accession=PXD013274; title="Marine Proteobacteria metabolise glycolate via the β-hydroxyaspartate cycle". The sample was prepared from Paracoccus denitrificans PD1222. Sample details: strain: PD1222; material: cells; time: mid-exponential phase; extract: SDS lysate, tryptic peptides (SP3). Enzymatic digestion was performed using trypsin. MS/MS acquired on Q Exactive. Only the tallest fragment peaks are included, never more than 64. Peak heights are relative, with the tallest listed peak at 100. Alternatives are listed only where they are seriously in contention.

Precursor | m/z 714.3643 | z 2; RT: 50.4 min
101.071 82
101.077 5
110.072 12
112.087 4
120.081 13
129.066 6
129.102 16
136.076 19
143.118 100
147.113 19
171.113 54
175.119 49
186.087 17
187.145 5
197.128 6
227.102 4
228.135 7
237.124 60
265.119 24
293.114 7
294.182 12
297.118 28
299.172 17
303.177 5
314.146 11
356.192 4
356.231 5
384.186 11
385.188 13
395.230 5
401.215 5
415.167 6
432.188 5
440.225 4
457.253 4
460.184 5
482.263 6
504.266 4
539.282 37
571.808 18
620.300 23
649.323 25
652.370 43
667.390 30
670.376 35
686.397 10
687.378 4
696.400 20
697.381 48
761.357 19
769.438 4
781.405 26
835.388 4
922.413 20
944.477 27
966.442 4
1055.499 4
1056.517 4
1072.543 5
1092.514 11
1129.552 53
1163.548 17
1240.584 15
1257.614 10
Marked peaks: 147.11 is y1 | 294.18 is y2 | 395.23 is y3 | 482.26 is y4 | 539.28 is y5 | 652.37 is y6 | 781.41 is y7 | 944.48 is y8 | 1072.54 is y9 | 1129.55 is y10 | 1257.61 is y11 | 171.11 is b2 | 299.17 is b3 | 356.19 is b4 | 129.10 is y1-H2O | 1055.50 is y9-NH3 | 1240.58 is y11-NH3 | 620.30 is y11-H2O 2+ | 143.12 is a2 | 186.09 is internal QG | 228.14 is internal VQ | 265.12 is internal YE-CO | 293.11 is internal YE | 314.15 is internal QGQ | 101.07 is Imm-Q | 120.08 is Imm-F | 136.08 is Imm-Y
Putative peptide: AVQGQYELGSTFK (confidence 0.99)
Modified residues: none
Error: +3.4 ppm
Bonds covered: 11 of 12
From protein: Peptidoglycan glycosyltransferase (Pden_0585, A1AZK3)
Taxon: Paracoccus denitrificans
Measured neutral mass: 1426.714 Da
Order taken from the database: A1-V2